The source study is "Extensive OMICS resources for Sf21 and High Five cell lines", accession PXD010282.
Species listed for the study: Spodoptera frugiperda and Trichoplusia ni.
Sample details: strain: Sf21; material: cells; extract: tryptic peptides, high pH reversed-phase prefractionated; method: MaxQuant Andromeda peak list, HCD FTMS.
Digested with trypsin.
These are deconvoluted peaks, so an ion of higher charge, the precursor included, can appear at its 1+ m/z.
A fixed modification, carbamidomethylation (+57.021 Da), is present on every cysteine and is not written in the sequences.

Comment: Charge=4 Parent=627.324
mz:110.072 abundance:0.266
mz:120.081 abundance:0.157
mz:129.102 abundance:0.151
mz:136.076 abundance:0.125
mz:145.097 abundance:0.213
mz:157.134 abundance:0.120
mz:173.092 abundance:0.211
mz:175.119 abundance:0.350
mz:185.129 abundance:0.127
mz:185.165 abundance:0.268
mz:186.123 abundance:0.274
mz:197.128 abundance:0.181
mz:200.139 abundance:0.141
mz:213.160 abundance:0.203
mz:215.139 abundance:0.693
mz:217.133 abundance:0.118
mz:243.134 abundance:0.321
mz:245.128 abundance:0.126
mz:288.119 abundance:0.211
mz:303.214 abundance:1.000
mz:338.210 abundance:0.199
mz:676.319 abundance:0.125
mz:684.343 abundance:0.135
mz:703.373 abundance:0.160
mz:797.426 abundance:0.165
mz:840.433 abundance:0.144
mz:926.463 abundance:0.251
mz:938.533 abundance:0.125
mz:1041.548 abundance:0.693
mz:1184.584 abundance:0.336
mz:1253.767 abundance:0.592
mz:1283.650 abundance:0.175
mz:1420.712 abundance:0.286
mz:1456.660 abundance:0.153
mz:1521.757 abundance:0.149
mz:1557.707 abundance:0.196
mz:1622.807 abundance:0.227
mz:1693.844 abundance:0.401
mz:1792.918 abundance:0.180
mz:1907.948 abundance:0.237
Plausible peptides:
* ELLATADVATTHVACLHDAVDKR | firm
Modifications: only the fixed ones; Chemical formula: C106H176N32O36S; Explained intensity: 59%; Backbone bonds with an ion: 13 of 22; Residues the ladder does not order: E1-L2, L3-A6, A14-L16, D18-D21
Labelled peaks:
immonium H: 110.072
internal AT-CO: 145.097
internal LA-CO: 157.134
internal AT: 173.092
y(1): 175.119
internal LA: 185.129
a(2): 215.139
b(2): 243.134
internal TAD: 288.119
y(2): 303.214
b(3)-H2O: 338.210
y(6): 703.373
y(7): 840.433
y(10): 1184.584
y(11): 1283.650
y(12): 1420.712
y(13): 1521.757
y(14): 1622.807
y(15): 1693.844
y(16): 1792.918
y(17): 1907.948